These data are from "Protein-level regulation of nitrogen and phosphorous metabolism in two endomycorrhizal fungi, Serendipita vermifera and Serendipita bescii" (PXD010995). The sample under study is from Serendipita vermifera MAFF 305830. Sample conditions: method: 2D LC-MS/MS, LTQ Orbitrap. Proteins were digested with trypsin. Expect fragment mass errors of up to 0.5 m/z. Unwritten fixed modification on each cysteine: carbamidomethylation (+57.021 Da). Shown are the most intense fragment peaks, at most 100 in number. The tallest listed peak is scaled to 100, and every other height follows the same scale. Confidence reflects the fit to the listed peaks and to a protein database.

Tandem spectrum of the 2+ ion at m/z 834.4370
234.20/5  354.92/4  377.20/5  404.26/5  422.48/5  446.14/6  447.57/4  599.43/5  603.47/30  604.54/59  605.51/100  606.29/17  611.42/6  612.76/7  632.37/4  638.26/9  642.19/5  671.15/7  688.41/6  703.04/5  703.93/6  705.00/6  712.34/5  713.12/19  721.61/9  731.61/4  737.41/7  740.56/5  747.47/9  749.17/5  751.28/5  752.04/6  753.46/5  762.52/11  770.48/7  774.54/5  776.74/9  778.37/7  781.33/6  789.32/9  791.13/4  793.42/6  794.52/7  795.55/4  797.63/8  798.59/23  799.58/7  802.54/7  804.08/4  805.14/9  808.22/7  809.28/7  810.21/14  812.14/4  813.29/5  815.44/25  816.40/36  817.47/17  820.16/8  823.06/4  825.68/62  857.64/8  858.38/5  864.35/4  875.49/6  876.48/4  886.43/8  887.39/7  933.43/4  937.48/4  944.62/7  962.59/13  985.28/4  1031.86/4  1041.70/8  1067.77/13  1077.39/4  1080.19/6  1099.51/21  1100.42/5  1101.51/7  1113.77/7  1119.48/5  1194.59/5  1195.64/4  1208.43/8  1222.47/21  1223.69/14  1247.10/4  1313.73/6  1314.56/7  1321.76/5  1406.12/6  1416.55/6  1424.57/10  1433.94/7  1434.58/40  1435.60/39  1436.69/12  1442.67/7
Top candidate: unassigned